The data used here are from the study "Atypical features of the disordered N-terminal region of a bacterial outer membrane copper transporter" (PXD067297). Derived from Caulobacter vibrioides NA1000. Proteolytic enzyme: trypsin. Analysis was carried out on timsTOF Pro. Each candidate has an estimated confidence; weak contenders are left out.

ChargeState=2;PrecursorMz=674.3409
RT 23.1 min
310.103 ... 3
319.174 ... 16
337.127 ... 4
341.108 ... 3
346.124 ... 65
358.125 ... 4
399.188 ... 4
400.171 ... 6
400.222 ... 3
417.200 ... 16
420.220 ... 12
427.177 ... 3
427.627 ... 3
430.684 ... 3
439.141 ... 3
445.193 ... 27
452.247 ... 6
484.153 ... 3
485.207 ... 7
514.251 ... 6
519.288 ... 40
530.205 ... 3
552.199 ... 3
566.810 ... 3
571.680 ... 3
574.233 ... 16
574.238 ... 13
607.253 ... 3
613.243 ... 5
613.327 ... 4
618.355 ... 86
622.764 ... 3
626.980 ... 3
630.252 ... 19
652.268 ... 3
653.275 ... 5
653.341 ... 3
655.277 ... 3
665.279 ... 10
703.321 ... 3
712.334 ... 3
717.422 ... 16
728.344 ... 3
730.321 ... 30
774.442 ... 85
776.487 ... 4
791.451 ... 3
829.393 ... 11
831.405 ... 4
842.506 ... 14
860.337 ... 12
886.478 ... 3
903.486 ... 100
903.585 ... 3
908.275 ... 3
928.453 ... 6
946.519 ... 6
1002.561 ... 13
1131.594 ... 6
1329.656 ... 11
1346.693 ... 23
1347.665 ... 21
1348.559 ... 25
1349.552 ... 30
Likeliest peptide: TDEVEGVVVTGSR [99%]
Mods: none | Chemical formula: C55H94N16O23 | Error: -0.4 ppm | Matched intensity: 68% | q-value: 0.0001 | Protein's organism: Caulobacter vibrioides | Precursor neutral mass: 1346.667 Da | Stretches of unproven order: T1-D2, G11-R13
Assigned peaks:
319.174 → y3
346.124 → b3
417.200 → a4
420.220 → y4
427.177 → b4-H2O
445.193 → b4
452.247 → y9²⁺
519.288 → y5
574.233 → b5
613.243 → b6-H2O
618.355 → y6
717.422 → y7
730.321 → b7
774.442 → y8
829.393 → b8
903.486 → y9
928.453 → b9
1002.561 → y10
1131.594 → y11
1347.665 → precursor